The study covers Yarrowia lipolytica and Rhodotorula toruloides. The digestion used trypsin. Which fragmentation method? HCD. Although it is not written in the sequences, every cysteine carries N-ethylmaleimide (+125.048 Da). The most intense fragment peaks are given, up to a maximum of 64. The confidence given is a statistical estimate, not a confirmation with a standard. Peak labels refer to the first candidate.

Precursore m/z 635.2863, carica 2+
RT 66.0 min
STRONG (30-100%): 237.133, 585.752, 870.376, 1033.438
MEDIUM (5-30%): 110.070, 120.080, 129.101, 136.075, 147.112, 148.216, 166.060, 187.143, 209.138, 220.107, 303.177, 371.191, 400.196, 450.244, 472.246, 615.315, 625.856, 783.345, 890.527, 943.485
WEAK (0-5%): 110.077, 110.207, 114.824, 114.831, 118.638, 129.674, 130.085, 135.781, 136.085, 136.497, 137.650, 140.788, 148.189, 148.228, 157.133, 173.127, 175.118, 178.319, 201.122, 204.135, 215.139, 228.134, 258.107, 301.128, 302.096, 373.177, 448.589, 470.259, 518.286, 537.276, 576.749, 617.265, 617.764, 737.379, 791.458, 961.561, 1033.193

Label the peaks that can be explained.
175.118 (y1), 303.177 (y3), 783.345 (y7), 870.376 (y8), 1033.438 (y9), 585.752 (y10^2), 237.133 (b2), 400.196 (b3), 576.749 (y10-H2O^2), 209.138 (a2), 301.128 (internal HY), 110.070 (H immonium), 120.080 (F immonium), 136.075 (Y immonium)

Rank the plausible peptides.
VHYSSMFDAGR (near certain)

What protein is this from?
ADP/ATP translocase (Rt10032_c19g6129, A0A511KP11, Rhodotorula toruloides), residues 253 to 263 (not unique: other genes encoding it, 2).

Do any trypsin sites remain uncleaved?
There are none.

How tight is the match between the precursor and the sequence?
From the calculated m/z, 635.2877, an error of -2.2 ppm follows.

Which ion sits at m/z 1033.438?
m/z 1033.438, ion y9, the last 9 residues (YSSMFDAGR), charge 1+.